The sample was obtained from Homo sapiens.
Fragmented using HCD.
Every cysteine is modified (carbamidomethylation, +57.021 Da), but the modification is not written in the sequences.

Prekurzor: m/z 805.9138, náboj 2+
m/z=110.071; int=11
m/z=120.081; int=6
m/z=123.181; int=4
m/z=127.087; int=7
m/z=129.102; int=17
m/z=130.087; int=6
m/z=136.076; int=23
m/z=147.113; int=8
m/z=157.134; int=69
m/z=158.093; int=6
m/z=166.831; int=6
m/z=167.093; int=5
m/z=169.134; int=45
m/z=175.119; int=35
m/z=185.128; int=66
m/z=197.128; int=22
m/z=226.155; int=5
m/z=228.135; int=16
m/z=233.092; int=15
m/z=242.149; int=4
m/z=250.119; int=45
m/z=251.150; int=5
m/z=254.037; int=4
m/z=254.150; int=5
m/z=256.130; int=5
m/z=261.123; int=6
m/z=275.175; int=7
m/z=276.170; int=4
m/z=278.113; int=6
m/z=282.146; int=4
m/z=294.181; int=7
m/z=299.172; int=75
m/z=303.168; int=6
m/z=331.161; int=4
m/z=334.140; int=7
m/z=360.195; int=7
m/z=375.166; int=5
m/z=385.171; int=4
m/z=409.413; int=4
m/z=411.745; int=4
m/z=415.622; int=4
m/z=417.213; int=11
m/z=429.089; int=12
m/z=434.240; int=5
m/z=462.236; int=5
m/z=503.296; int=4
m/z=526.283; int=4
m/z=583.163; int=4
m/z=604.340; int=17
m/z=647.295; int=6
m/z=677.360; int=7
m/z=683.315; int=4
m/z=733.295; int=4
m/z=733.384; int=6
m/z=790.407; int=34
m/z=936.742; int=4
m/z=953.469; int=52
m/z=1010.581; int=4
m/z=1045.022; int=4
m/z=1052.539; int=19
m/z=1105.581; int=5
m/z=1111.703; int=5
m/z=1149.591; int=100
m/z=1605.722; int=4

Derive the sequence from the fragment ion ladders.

A precursor at m/z 805.9138 with charge 2+ means a neutral mass of 1609.813 Da.

y series, C-terminal residue first, counted from water plus a proton (19.018):
y1 175.119: +156.101 = R
y 503.296: +328.177 = an unresolved gap
y 604.340: +101.044 = T
y 733.384: +129.044 = E
y 790.407: +57.023 = G
y 953.469: +163.062 = Y
y 1052.539: +99.070 = V
y 1149.591: +97.052 = P
Delta mass, final y ion to intact peptide (MH+): 461.23 = an unresolved gap

Starting from a proton (1.007), the b series reads from the N-terminus:
b2 185.128: +184.121 = a gap (could be A + L/I, in either order)
b3 299.172: +114.044 = N
b4 462.236: +163.064 = Y

Putting the steps together: [184.121]NYPVYGET[328.177]R. This is not a full sequence.

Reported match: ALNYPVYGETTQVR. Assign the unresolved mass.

AL weighs 184.121, for the gap of 184.121.
TQV weighs 328.175, for the gap of 328.177.
Whole peptide: calculated 1609.810 Da, measured 1609.813.

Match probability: 99%
Assigned peaks:
| m/z | ion |
|---|---|
| 136.076 | Imm-Y |
| 157.134 | a2 |
| 158.093 | y1-NH3 |
| 169.134 | internal-PV-CO |
| 175.119 | y1 |
| 185.128 | b2 |
| 197.128 | internal-PV |
| 228.135 | internal-LN |
| 250.119 | internal-NY-CO |
| 261.123 | internal-YP |
| 278.113 | internal-NY |
| 282.146 | b3-NH3 |
| 299.172 | b3 |
| 331.161 | internal-TTQ |
| 360.195 | internal-YPV |
| 375.166 | internal-NYP |
| 417.213 | internal-PVYG |
| 434.240 | a4 |
| 462.236 | b4 |
| 503.296 | y4 |
| 604.340 | y5 |
| 733.384 | y6 |
| 790.407 | y7 |
| 953.469 | y8 |
| 1052.539 | y9 |
| 1149.591 | y10 |